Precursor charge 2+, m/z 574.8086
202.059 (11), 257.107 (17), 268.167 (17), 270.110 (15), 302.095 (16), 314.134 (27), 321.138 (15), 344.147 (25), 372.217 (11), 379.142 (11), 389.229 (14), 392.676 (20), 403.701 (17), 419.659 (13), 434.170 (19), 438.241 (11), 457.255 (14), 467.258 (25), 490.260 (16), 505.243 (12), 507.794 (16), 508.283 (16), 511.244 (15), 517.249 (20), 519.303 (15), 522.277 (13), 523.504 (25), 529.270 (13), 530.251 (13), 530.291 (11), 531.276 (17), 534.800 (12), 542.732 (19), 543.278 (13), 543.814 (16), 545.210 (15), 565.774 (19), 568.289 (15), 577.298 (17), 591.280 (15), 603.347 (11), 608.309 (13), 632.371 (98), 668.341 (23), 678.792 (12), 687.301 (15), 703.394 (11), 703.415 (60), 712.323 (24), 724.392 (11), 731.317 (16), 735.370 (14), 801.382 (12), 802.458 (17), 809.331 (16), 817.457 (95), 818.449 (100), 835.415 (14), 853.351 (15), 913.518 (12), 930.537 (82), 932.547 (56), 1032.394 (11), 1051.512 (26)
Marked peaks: b(3)-CH4SO (268.167) | y(9)-NH3^2 (457.255) | b(5) (517.249) | y(10)-H2O^2 (530.291) | y(6) (632.371) | y(7) (703.415) | y(8) (817.457) | y(9)-NH3 (913.518) | y(9) (930.537)
Putative peptide: AM[+15.9949]INAGVTTVR (0.90)
PTMs: oxidation on M2
Formula: C47H85N15O16S
Theoretical neutral mass: 1147.6019 Da
Explained intensity: 29%
Cleavages seen: 4 of 10
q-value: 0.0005
Source protein: 3-deoxy-D-manno-octulosonic acid transferase (kdtA, Q579N0)
Species: Brucella abortus
Precursor neutral mass: 1147.603 Da

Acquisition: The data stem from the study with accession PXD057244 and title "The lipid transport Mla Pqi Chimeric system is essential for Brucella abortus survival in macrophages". Sample organism: Brucella abortus. The sample: material: cell lysate; extract: Strep-tag affinity pull-down of MpcA (MagStrep XT beads). The digest was prepared with trypsin. The mass spectrometer used for acquisition was timsTOF Pro.